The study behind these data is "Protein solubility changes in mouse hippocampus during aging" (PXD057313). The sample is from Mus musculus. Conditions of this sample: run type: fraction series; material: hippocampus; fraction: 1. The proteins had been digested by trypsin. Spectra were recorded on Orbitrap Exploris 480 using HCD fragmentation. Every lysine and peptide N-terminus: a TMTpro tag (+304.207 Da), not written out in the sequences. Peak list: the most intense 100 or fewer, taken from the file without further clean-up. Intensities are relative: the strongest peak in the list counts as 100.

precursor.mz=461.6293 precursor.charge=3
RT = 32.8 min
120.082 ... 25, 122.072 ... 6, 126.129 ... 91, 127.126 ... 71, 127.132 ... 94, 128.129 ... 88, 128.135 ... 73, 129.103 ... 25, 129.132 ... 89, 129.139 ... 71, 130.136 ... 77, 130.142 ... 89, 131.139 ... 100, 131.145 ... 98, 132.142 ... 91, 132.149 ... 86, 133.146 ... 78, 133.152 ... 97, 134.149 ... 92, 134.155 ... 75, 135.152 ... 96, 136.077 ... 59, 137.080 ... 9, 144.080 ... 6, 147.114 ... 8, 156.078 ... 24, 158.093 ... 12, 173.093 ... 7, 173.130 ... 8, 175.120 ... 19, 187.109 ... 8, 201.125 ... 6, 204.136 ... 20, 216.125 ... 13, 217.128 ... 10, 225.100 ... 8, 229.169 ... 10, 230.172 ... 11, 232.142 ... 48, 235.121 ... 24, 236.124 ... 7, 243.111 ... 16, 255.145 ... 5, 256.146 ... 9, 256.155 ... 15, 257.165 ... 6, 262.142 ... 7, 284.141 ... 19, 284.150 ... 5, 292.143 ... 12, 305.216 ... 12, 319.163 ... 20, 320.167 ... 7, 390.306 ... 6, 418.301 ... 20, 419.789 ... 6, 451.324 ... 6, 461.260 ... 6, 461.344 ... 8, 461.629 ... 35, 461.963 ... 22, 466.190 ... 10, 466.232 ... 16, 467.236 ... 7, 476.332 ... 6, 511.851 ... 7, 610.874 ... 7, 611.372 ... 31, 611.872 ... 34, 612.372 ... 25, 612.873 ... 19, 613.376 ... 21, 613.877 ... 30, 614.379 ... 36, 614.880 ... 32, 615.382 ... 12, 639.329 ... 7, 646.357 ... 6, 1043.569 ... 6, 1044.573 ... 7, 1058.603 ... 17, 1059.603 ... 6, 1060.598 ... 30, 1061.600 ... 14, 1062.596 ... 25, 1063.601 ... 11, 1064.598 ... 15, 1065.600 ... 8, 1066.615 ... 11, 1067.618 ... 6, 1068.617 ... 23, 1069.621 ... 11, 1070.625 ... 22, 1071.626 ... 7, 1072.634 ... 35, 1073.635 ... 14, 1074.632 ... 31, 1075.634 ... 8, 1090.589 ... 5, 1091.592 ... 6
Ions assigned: tag reporter (126.129); tag reporter (127.126); tag reporter (127.132); tag reporter (128.129); tag reporter (128.135); tag reporter (129.132); tag reporter (129.139); tag reporter (130.136); tag reporter (130.142); tag reporter (131.139); tag reporter (131.145); tag reporter (132.142); tag reporter (132.149); tag reporter (133.146); tag reporter (133.152); tag reporter (134.149); tag reporter (134.155); tag reporter (135.152); y1-NH3 (158.093); y1 (175.120); y6+++ (216.125); y2 (232.142); tag ion (305.216); b2++ (419.789); precursor+++ (461.629); precursor+++ M+1 (461.963); b3++ (476.332); b4++ (511.851); y6 (646.357)
Interpretation: KTIAEGR
Confidence in the match: probable, 90%
Alternative assignments: none found
Monoisotopic mass: 1381.8538 Da
Bond coverage: 6 of 6
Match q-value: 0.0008
Species: Mus musculus
Neutral mass: 1381.866 Da
Order not fixed by the main ion series: none